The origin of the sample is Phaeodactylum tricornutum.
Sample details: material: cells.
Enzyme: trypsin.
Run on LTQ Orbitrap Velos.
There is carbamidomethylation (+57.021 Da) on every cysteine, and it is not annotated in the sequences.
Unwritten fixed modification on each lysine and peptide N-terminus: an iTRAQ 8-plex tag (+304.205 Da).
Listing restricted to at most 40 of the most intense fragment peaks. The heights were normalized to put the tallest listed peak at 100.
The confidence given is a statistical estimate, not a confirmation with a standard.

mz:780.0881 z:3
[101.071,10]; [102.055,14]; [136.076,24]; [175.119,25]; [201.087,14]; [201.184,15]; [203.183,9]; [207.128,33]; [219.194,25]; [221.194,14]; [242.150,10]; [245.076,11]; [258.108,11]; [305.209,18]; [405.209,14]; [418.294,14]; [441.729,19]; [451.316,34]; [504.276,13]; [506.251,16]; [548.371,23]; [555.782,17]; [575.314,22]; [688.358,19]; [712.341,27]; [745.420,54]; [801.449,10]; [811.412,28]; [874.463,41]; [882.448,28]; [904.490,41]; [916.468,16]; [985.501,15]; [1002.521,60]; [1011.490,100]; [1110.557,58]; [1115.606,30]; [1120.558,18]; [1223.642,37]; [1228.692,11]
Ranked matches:
#1 YEDVAEVLIQEGLAVTQ[Deamidated]R (98%)
Modifications: deamidation on Q17; Elemental formula: C96[13C]7H168N25[15N]O35; Matched intensity: 66%; Bond coverage: 13 of 17; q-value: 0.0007; Protein match: TNase-like domain-containing protein (PHATRDRAFT_50440, B7GE46); Location: 486-503; Taxon: Phaeodactylum tricornutum; Precursor neutral mass: 2337.242 Da; Order taken from the database: Y1-D3, G12-L13, T16-Q17
Assignments: 1011.49: b6; 1002.52: y9; 1110.56: b7; 745.42: y7; 874.46: y8; 1223.64: b8; 1115.61: y10; 882.45: b5; 811.41: b4; 712.34: b3; 175.12: y1; 136.08: imm Y; 575.31: y5; 985.50: y9-NH3; 102.06: imm E; 201.09: AE internal; 405.21: y3; 504.28: y4; 245.08: ED internal; 258.11: QE internal; 1228.69: y11; 101.07: imm Q; 242.15: IQ internal